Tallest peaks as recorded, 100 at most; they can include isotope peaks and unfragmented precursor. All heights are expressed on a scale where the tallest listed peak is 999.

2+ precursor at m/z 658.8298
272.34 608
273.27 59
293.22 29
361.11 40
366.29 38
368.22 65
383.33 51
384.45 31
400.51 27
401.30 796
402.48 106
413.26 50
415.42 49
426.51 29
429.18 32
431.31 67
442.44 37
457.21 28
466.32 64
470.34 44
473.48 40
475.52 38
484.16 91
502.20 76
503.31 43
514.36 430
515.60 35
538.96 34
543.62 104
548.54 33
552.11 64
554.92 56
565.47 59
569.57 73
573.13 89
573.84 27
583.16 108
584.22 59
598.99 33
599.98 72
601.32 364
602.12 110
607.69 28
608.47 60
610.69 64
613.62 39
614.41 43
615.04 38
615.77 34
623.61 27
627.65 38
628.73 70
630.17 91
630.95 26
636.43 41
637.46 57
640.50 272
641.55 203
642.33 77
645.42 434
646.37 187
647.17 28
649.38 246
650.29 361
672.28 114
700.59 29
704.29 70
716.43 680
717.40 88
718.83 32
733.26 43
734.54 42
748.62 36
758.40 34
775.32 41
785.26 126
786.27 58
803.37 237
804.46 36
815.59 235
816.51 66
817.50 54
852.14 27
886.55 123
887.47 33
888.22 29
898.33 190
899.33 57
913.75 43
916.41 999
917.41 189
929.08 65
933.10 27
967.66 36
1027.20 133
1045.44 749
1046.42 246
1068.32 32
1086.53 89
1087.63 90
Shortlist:
* TEAEAVAMIEPR	0.99
Precursor error: +0.6 ppm; Intensity explained: 63%; Cleavages seen: 8 of 11; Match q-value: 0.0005; Species: Butyrivibrio fibrisolvens; Observed mass: 1315.645 Da; Order taken from the database: T1-E2, A3-E4, P11-R12
Ion assignments: 916.41 -> b9 | 401.30 -> y3 | 1045.44 -> b10 | 716.43 -> y6 | 272.34 -> y2 | 645.42 -> y5 | 514.36 -> y4 | 601.32 -> b6 | 650.29 -> prec-H2O^2+ | 1046.42 -> b10 isotope | 803.37 -> b8 | 815.59 -> y7 | 917.41 -> b9 isotope | 646.37 -> y5 isotope | 886.55 -> y8 | 672.28 -> b7 | 602.12 -> b6 isotope | 402.48 -> y3 isotope | 484.16 -> b5-H2O | 1086.53 -> y10 | 717.40 -> y6 isotope | 502.20 -> b5 | 431.31 -> b4 | 816.51 -> y7 isotope | 413.26 -> b4-H2O | 804.46 -> b8 isotope | 887.47 -> y8 isotope

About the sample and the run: Seven gut bacterial species were grown in YCFA medium with wheat straw fiber or fructose as single cultures, pairwise cultures and four-member consortia to test how community partners reshape each species' proteome. Cell pellets and culture supernatants were profiled by GeLC-MS/MS or fractionated shotgun proteomics. Pellets sonicated, supernatant proteins enriched with StrataClean beads; SDS-PAGE lanes cut and in-gel digested (pairwise pellets: S-Trap plus basic pH RP fractionation). C18 nanoLC 100 min gradient, CID on LTQ Orbitrap, Orbitrap Velos Pro or Orbitrap Elite. Protease used: trypsin. MS2 fragmentation method: CID. Fragment tolerance: 0.5 m/z.